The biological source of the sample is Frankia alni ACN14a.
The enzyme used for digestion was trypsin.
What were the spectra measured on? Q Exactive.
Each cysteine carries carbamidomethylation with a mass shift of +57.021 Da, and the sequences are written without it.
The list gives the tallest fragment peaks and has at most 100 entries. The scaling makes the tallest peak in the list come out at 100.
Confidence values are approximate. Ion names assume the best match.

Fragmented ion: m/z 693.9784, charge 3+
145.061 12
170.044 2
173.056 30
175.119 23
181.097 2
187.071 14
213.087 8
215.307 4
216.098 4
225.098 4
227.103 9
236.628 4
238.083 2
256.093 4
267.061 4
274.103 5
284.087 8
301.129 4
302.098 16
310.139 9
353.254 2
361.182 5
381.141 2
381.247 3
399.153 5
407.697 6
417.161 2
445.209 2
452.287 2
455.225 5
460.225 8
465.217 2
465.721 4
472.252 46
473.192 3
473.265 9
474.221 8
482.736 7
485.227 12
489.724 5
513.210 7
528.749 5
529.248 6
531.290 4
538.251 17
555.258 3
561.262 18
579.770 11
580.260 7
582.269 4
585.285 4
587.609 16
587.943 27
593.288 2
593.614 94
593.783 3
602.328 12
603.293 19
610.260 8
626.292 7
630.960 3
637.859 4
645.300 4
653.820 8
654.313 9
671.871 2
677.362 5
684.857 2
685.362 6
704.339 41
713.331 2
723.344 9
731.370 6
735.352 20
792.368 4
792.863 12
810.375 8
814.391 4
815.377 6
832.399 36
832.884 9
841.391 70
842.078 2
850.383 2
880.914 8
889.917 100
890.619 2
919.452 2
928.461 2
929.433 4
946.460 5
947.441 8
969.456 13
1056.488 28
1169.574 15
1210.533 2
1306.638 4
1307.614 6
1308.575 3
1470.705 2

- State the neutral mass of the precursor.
  The m/z less the proton mass (1.00728), all multiplied by 3, is 2078.913 Da.

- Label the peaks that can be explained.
  175.12 → y1 +R
472.25 → y4 +PAE
236.63 → y4 2+
603.29 → y5 +M
704.34 → y6 +T
832.40 → y7 +Q
969.46 → y8 +H
485.23 → y8 2+
1056.49 → y9 +S
528.75 → y9 2+
1169.57 → y10 +L
585.29 → y10 2+
1306.64 → y11 +H
653.82 → y11 2+
735.35 → y12 2+ +Y
792.86 → y13 2+ +D
841.39 → y14 2+ +P
889.92 → y15 2+ +P
593.61 → y15 3+
173.06 → b2 +DG
302.10 → b3 +E
399.15 → b4 +P
455.23 → y4-NH3
814.39 → y7-H2O
815.38 → y7-NH3
407.70 → y7-H2O 2+
645.30 → y11-NH3 2+
832.88 → y14-NH3 2+
880.91 → y15-H2O 2+
284.09 → b3-H2O
381.14 → b4-H2O
145.06 → a2
274.10 → a3
187.07 → int GE
213.09 → int PD
225.10 → int SH
227.10 → int EP
301.13 → int YH
310.14 → int PPD
513.21 → int PDYH
610.26 → int PPDYH
626.29 → int PDYHL
723.34 → int PPDYHL
529.25 → y9 2+ M+1

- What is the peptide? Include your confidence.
  DGEPPDYHLSHQTMPAER
Probability correct: 99%